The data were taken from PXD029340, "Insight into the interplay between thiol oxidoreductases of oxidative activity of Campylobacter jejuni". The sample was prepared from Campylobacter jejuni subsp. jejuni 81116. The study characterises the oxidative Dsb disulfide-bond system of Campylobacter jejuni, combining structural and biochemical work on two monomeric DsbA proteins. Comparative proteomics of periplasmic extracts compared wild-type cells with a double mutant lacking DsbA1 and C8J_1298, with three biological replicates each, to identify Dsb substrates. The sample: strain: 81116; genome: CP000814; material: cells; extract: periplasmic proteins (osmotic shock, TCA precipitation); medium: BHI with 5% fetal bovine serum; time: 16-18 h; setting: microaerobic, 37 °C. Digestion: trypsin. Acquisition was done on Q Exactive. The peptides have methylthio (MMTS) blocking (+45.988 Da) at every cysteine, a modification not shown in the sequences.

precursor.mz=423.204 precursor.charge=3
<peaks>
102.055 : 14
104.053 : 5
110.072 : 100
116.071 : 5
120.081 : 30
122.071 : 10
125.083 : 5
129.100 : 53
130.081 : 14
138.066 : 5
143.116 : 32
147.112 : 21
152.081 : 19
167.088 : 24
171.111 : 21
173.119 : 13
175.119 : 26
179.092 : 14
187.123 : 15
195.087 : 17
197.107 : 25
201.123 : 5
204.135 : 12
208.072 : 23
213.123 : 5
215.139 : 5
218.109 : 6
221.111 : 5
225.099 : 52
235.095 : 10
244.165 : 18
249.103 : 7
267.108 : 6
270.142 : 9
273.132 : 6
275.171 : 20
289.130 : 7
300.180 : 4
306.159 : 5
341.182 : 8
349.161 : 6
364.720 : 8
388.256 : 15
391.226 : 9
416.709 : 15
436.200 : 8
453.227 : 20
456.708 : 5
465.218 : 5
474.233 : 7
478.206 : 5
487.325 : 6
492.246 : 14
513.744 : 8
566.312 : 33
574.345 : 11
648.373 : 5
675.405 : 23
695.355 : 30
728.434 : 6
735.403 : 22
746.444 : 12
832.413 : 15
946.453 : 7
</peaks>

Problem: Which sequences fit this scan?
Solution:
* SHPNHEIFMR: high

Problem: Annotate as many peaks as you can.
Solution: 175.119 is y1; 306.159 is y2; 453.227 is y3; 566.312 is y4; 695.355 is y5; 832.413 is y6; 416.709 is y6^2; 946.453 is y7; 225.099 is b2; 289.130 is y2-NH3; 465.218 is y7-NH3^2; 513.744 is y8-NH3^2; 349.161 is int. HPN; 478.206 is int. PNHE; 102.055 is imm. E; 104.053 is imm. M; 110.072 is imm. H; 120.081 is imm. F

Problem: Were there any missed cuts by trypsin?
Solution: No, none.